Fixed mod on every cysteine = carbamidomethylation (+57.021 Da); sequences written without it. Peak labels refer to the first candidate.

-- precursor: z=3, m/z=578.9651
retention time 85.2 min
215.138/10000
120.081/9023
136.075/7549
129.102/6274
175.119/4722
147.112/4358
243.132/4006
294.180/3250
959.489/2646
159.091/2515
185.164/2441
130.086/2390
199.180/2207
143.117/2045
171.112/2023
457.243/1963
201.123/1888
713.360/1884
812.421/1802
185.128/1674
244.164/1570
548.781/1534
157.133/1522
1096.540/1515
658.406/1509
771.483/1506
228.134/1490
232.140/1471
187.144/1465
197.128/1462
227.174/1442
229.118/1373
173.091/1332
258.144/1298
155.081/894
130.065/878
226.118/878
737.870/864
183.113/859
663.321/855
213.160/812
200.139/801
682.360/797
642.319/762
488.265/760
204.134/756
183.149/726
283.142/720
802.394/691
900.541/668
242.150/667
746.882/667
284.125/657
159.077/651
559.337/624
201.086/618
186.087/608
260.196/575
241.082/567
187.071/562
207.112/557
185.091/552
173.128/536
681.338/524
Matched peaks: 215.138 (a2), 120.081 (imm F), 136.075 (imm Y), 129.102 (y1-H2O), 147.112 (y1), 243.132 (b2), 294.180 (y2), 959.489 (y8), 130.086 (y1-NH3), 143.117 (int VA-CO), 171.112 (int VA), 457.243 (y3), 713.360 (y6), 812.421 (y7), 548.781 (y9 2+), 1096.540 (y9), 228.134 (int VAG), 155.081 (int GP), 737.870 (y13-H2O 2+), 682.360 (y12 2+), 642.319 (y5), 802.394 (y14-H2O 2+), 746.882 (y13 2+), 284.125 (int EGP), 159.077 (int EG-CO), 186.087 (int GQ), 187.071 (int EG)
First choice: LEEGPLHFVAGQYFK (secure, 99%)
Modified residues: none | Elemental formula: C83H119N19O22 | Explained intensity: 61% | Precursor neutral mass: 1733.873 Da

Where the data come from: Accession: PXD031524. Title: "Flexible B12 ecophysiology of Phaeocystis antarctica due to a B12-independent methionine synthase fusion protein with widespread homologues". The biological material was derived from Phaeocystis antarctica. The study examines how the Antarctic haptophyte Phaeocystis antarctica responds to a matrix of iron and vitamin B12 conditions, testing whether it requires B12. Cultures were analysed by label-free shotgun proteomics with proteogenomics, which detected a B12-independent methionine synthase fusion protein (MetE-fusion). The peptides result from digestion with trypsin. The instrument used was Q Exactive.